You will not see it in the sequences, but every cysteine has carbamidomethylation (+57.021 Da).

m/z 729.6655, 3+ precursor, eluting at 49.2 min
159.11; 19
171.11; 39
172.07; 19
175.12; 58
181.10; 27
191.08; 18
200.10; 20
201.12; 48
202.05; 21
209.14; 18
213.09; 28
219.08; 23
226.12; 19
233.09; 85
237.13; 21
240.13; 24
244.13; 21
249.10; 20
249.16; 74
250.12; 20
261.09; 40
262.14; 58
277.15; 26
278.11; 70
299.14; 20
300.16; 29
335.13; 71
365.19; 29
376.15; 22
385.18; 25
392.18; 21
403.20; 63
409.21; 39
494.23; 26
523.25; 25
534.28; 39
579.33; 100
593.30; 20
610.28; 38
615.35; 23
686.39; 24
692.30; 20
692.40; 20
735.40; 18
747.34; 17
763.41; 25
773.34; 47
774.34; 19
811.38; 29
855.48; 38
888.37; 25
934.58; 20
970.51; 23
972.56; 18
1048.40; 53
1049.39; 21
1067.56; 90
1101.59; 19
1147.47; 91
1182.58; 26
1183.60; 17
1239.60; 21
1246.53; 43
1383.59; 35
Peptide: YNGIEVQHVVCDYSNFDK (prob. 0.99)
PTMs: only the fixed ones
Theoretical neutral mass: 2185.9739 Da
Taxon: Phaeodactylum tricornutum
Precursor neutral mass: 2185.975 Da
Residues whose order the peaks leave open: Y1-N2, I4-Q7, D17-K18
Fragment annotation: 244.13 y2-H2O+ | 250.12 a2+ | 261.09 b2-NH3+ | 262.14 y2+ | 278.11 b2+ | 300.16 internal-GIE | 335.13 b3+ | 365.19 internal-VQH | 392.18 y3-NH3+ | 409.21 y3+ | 494.23 internal-EVQH | 523.25 y4+ | 610.28 y5+ | 692.30 y11++ | 773.34 y6+ | 888.37 y7+ | 1048.40 y8+ | 1147.47 y9+ | 1246.53 y10+ | 1383.59 y11+

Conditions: This one is from Phaeodactylum tricornutum. Proteins were cut into peptides with trypsin. Measured on Q Exactive Plus.